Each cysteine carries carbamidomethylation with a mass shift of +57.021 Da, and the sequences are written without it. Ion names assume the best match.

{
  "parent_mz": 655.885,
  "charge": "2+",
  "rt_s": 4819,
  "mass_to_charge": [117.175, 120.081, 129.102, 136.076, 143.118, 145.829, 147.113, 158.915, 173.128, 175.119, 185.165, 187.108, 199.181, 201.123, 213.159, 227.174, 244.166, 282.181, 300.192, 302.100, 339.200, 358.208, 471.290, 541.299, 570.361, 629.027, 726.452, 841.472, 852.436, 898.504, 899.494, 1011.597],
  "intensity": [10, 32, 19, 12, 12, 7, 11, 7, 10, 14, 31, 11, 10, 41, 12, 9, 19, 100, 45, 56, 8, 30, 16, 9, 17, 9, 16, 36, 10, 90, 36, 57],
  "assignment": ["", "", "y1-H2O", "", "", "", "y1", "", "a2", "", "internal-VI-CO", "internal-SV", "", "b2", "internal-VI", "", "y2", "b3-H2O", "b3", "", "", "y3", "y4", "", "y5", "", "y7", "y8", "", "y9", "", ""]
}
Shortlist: {"ISVIGN(+0.98)GVVLNPK": "98%"}
Mods: deamidation on N6
Monoisotopic mass: 1309.7606 Da
Backbone bonds with an ion: 10 of 12
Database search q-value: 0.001
Precursor neutral mass: 1309.755 Da

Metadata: Experimental condition: organism: Liquorilactobacillus hordei; strain: TMW 1.1822; material: whole culture cells; treatment: none (single culture); time: 10 hour; medium: water kefir medium. The sample was digested using trypsin. MS2 spectra: HCD, acquired on Q Exactive HF.